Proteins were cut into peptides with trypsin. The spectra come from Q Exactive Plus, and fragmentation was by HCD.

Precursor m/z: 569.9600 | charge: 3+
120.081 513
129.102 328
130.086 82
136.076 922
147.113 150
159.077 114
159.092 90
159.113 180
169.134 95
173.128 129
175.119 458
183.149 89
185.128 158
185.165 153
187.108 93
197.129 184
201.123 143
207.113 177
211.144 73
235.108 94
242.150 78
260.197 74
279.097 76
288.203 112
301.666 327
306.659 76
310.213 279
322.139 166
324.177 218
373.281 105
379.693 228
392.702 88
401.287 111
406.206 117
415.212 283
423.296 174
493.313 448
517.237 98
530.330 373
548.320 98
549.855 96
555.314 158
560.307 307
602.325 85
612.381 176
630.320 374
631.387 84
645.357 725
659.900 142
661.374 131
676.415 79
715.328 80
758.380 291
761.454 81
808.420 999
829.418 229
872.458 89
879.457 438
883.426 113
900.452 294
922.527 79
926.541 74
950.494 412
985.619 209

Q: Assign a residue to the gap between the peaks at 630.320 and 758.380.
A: Gap 128.060: glutamine (Q), residue mass 128.059.

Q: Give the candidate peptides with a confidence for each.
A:
1. SGRESLQAAYDELLR | 99%

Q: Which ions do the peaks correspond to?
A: 136.076 = Imm-Y, 173.128 = internal-SL-28, 175.119 = y1, 201.123 = internal-SL, 207.113 = internal-AY-28, 235.108 = internal-AY, 242.150 = internal-LQ, 279.097 = internal-YD, 288.203 = y2, 306.659 = b6-18(2+), 379.693 = b7(2+), 401.287 = y3, 406.206 = b8-18(2+), 415.212 = b8(2+), 517.237 = b5, 530.330 = y4, 602.325 = a6, 630.320 = b6, 645.357 = y5, 758.380 = b7, 808.420 = y6, 829.418 = b8, 872.458 = a9, 879.457 = y7, 883.426 = b9-17, 900.452 = b9, 950.494 = y8

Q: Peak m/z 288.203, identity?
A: The signal at m/z 288.203 is annotated y2: the last 2 residues (LR), charge 1+.

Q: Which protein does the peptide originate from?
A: Nucleoprotein TPR (Mgtor, A1Z8P9), residues 1107 to 1121.

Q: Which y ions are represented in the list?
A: y1, y2, y3, y4, y5, y6, y7 and y8.

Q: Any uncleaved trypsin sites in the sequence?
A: 1, located after R3.